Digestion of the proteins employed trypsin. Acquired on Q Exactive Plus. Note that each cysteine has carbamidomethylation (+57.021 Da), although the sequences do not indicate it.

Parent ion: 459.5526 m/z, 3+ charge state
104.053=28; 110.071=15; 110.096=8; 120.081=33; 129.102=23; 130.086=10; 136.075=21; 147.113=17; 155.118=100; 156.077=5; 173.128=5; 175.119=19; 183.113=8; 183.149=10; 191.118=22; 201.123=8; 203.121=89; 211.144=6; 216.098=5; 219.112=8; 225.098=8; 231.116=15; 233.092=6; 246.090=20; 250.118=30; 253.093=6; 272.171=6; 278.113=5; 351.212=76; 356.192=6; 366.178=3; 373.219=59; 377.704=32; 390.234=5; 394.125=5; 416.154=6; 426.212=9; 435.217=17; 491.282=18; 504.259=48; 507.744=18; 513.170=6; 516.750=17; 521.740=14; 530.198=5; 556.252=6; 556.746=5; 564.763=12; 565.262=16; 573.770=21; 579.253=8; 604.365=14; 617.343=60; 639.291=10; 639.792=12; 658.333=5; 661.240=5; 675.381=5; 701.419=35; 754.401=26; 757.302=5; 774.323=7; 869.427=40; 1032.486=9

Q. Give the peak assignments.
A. [(175.12, "y1"), (373.22, "y3"), (504.26, "y4"), (617.34, "y5"), (754.40, "y6"), (377.70, "y6(2+)"), (869.43, "y7"), (435.22, "y7(2+)"), (1032.49, "y8"), (516.75, "y8(2+)"), (573.77, "y9(2+)"), (639.29, "y10(2+)"), (231.12, "b2"), (356.19, "y3-17"), (426.21, "y7-18(2+)"), (507.74, "y8-18(2+)"), (564.76, "y9-18(2+)"), (565.26, "y9-17(2+)"), (203.12, "a2"), (225.10, "internal N(deam)H-28"), (246.09, "internal MN"), (250.12, "internal NY-28"), (253.09, "internal N(deam)H"), (278.11, "internal NY"), (366.18, "internal N(deam)HL"), (416.15, "internal YN(deam)H"), (530.20, "internal NYN(deam)H"), (104.05, "imm(M)"), (110.07, "imm(H)"), (136.08, "imm(Y)"), (639.79, "y10(2+) 13C")]

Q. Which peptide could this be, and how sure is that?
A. VMNYN(deam)HLMPTR
Probability correct: 0.99